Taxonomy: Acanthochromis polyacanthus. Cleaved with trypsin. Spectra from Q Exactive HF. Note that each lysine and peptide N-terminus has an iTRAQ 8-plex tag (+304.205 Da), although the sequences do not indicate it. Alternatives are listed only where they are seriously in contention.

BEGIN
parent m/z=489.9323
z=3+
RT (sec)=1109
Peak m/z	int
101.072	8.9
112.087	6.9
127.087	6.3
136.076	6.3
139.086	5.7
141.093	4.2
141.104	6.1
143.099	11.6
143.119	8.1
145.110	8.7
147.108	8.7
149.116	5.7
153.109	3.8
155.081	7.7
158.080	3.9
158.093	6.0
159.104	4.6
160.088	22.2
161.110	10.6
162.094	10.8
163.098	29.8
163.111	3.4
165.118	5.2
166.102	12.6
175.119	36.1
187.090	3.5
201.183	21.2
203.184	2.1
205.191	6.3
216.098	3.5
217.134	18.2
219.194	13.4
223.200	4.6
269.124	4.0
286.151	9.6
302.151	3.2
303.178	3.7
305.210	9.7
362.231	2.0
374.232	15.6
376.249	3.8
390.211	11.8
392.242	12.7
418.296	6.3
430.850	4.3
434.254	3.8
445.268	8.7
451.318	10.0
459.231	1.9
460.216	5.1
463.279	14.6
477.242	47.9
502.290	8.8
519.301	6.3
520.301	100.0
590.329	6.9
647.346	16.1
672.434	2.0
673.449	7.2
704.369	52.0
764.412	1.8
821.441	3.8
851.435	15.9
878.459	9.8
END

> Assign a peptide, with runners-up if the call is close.
SAGPFGGISSQR (0.99)

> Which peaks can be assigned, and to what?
[(101.072, "Imm-Q"), (112.087, "Imm-R-NH3"), (127.087, "int. GP-CO"), (155.081, "int. GP"), (158.093, "y1-NH3"), (175.119, "y1"), (216.098, "int. SQ"), (286.151, "y2-NH3"), (302.151, "int. GPF"), (303.178, "y2"), (305.210, "intact tag"), (390.211, "y3"), (392.242, "b1"), (445.268, "b2-H2O"), (459.231, "y4-H2O"), (460.216, "y4-NH3"), (463.279, "b2"), (477.242, "y4"), (502.290, "b3-H2O"), (520.301, "b3"), (590.329, "y5"), (647.346, "y6"), (704.369, "y7"), (764.412, "b5"), (821.441, "b6"), (851.435, "y8"), (878.459, "b7")]